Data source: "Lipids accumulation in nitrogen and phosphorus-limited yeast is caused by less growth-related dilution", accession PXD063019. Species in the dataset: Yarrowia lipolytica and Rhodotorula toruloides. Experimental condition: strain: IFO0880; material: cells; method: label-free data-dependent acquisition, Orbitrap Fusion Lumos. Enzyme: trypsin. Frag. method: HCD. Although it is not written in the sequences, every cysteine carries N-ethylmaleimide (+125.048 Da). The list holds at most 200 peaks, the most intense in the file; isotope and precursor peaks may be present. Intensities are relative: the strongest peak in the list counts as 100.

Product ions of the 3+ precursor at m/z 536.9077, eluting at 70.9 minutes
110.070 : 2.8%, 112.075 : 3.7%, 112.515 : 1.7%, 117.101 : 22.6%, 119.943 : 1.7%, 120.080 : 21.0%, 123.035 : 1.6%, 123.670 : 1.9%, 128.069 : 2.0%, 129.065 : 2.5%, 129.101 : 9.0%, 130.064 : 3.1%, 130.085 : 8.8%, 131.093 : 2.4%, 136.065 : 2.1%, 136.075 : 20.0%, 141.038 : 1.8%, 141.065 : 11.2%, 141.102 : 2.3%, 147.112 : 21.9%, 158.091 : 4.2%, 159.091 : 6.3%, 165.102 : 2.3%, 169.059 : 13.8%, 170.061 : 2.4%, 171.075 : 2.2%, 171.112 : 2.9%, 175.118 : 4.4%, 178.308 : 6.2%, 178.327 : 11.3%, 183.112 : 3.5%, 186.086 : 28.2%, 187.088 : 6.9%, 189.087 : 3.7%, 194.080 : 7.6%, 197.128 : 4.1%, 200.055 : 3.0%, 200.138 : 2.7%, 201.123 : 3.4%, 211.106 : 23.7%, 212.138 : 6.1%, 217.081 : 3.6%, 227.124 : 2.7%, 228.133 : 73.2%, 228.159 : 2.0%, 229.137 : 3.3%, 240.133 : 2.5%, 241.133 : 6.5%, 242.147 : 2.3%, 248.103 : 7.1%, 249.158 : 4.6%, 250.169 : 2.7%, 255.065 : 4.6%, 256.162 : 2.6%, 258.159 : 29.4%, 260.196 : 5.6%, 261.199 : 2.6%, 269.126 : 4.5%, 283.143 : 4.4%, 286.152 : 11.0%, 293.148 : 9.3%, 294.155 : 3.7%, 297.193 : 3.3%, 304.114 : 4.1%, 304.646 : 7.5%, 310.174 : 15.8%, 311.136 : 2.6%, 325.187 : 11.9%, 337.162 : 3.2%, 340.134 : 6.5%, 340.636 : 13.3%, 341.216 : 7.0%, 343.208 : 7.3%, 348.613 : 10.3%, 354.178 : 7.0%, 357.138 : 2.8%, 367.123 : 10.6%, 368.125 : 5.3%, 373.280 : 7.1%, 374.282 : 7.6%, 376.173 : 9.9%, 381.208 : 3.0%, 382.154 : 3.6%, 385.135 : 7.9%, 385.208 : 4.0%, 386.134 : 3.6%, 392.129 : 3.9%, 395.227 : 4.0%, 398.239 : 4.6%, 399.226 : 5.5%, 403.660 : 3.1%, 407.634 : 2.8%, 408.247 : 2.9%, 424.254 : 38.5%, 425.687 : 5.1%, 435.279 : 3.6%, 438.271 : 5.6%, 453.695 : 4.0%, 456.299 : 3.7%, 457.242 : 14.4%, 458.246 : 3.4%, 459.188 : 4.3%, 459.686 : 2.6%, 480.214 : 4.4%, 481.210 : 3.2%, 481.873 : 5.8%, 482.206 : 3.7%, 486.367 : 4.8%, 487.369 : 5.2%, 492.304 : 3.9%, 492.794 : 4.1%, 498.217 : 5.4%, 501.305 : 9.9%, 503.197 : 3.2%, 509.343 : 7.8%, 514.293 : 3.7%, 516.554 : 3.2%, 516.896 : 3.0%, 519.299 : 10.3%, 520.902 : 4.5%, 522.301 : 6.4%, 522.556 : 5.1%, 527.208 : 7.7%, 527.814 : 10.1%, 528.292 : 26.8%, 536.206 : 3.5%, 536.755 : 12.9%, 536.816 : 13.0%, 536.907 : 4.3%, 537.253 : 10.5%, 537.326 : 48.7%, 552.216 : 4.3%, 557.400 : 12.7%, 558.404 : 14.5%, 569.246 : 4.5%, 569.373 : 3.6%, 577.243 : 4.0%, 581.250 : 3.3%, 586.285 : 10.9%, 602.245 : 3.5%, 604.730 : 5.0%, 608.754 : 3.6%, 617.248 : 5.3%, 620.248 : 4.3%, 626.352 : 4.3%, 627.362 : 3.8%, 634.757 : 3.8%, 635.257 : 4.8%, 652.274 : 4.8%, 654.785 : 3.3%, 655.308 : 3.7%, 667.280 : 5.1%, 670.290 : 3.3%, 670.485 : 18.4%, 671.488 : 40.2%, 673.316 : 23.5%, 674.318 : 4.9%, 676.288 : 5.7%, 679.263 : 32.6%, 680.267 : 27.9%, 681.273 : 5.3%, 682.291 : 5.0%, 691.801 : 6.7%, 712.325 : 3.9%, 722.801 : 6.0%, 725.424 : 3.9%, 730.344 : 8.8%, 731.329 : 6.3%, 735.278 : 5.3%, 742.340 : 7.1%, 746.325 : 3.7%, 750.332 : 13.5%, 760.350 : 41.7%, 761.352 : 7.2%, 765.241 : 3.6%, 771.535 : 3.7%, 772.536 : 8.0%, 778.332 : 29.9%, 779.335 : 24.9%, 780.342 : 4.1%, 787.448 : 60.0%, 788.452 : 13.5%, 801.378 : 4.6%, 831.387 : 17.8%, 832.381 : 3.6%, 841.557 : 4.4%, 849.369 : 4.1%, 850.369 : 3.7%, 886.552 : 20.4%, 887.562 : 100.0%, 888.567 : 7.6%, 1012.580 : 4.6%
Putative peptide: VQIGLDVASSEFYK + an iron(III) ion in place of three protons (+52.911 Da) (site open) (90%)
Observed mass: 1607.701 Da
Peak identities: 120.080 immonium F, 129.101 y1-H2O, 130.085 y1-NH3, 136.075 immonium Y, 147.112 y1, 200.138 a2, 211.106 b2-NH3, 228.133 b2, 229.137 b2 isotope, 293.148 y2-NH3, 304.114 internal SSE, 310.174 y2, 337.162 y5++, 341.216 b3, 381.208 b4-NH3, 398.239 b4, 457.242 y3, 458.246 y3 isotope, 527.208 internal SEFY, 536.907 precursor+++, 586.285 y4, 634.757 y11++, 635.257 y11++ isotope, 655.308 y5-H2O, 673.316 y5, 674.318 y5 isotope, 679.263 b6, 680.267 b6 isotope, 681.273 b6 2nd isotope, 682.291 y12-H2O++, 742.340 y6-H2O, 746.325 y13-H2O++, 750.332 a7, 760.350 y6, 761.352 y6 isotope, 778.332 b7, 779.335 b7 isotope, 780.342 b7 2nd isotope, 831.387 y7, 849.369 b8, 850.369 b8 isotope